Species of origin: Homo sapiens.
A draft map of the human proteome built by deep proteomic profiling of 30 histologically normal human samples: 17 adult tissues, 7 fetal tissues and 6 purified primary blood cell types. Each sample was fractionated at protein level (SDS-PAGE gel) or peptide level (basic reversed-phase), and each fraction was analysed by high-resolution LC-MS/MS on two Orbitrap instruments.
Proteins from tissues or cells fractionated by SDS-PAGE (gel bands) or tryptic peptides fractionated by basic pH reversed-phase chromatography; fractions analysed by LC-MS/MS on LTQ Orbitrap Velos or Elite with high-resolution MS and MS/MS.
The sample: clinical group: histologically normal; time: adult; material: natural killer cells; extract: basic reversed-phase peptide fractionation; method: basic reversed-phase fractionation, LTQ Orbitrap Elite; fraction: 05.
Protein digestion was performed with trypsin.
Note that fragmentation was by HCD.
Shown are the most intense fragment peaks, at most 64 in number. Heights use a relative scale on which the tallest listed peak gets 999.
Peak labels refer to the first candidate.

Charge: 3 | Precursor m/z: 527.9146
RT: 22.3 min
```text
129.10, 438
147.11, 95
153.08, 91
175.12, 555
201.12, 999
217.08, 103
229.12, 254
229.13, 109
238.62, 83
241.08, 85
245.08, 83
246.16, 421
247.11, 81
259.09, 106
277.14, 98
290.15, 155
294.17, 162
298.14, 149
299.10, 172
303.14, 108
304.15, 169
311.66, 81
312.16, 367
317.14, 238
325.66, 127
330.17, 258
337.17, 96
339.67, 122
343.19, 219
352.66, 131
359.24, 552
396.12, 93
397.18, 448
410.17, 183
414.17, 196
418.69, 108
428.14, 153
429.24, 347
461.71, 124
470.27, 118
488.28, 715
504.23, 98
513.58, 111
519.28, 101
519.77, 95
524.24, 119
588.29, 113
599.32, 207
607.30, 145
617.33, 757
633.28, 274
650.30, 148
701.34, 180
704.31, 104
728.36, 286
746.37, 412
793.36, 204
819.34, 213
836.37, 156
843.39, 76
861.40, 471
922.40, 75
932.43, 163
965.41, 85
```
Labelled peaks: 617.33 is y5; 488.28 is y4; 175.12 is y1; 359.24 is y3; 861.40 is y7; 246.16 is y2; 746.37 is y6; 728.36 is y6-H2O; 633.28 is b5-NH3; 317.14 is b5-NH3++; 819.34 is b7-NH3; 599.32 is y5-H2O; 410.17 is b7-NH3++; 701.34 is y12++; 932.43 is y8; 836.37 is b7; 650.30 is b5; 352.66 is b6-NH3++; 325.66 is b5++; 470.27 is y4-H2O; 229.13 is y2-NH3; 418.69 is b7++; 259.09 is internal EE; 704.31 is b12++; 217.08 is internal SE; 504.23 is b4-NH3; 337.17 is b2; 153.08 is a1; 241.08 is internal EE-H2O; 965.41 is b8; 245.08 is internal DE; 843.39 is y7-H2O
Possible sequences:
1. (carb)-HRPSEADEEELAR (prob. 0.99)
Mods: carbamylation on the N-terminus | Monoisotopic mass: 1580.7179 Da | Matched intensity: 54% | Bond coverage: 10 of 12 | Species: Homo sapiens | Precursor neutral mass: 1580.722 Da